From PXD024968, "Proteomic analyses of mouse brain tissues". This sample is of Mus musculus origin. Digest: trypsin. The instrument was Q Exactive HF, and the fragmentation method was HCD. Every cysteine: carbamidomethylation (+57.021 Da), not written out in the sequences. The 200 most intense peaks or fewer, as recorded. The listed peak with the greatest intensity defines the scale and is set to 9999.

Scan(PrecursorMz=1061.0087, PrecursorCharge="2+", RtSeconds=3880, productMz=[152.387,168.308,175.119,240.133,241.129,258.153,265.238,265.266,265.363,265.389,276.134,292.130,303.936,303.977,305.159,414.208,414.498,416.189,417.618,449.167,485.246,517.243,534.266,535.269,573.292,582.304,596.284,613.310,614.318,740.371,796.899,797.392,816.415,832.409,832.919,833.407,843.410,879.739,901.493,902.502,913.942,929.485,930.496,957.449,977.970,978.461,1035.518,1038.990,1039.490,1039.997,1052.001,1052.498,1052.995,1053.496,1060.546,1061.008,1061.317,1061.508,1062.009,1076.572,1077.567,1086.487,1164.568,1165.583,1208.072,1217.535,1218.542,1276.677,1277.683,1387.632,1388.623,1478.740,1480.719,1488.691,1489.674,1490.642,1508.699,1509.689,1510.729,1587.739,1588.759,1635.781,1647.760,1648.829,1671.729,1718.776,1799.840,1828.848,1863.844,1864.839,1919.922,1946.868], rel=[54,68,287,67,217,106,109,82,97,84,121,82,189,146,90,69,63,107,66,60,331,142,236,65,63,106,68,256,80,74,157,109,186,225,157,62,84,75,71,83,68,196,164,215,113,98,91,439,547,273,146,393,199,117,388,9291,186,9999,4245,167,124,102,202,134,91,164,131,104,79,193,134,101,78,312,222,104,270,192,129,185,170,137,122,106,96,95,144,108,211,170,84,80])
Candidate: TRFEVTGLMENTEYQFR
Match confidence: 99%
Modifications: none
Formula: C93H141N25O30S
Calculated monoisotopic mass: 2119.9997 Da
Error: +1.5 ppm
Backbone bonds with an ion: 11 of 16
Measured neutral mass: 2120.003 Da
Stretches of unproven order: T1-R2, F3-E4, G7-L8, T12-E13, Y14-Q15
Labelled peaks:
175.119,y1
241.129,b2-NH3
258.153,b2
276.134,internal-QF
292.130,internal-YQ
305.159,y2-NH3
517.243,b4-NH3
534.266,b4
535.269,b4 isotope
596.284,y4-NH3
613.310,y4
614.318,y4 isotope
843.410,y6
957.449,y7
1035.518,b9
1052.001,prec-H2O^2
1052.498,prec-NH3^2
1052.995,prec-NH3^2 isotope
1053.496,prec-NH3^2 2nd isotope
1061.008,prec^2
1061.508,prec^2 isotope
1062.009,prec^2 2nd isotope
1086.487,y8
1164.568,b10
1217.535,y9
1218.542,y9 isotope
1387.632,y11
1488.691,y12
1508.699,b13
1587.739,y13
1799.840,b15
1863.844,y15
1864.839,y15 isotope
1946.868,b16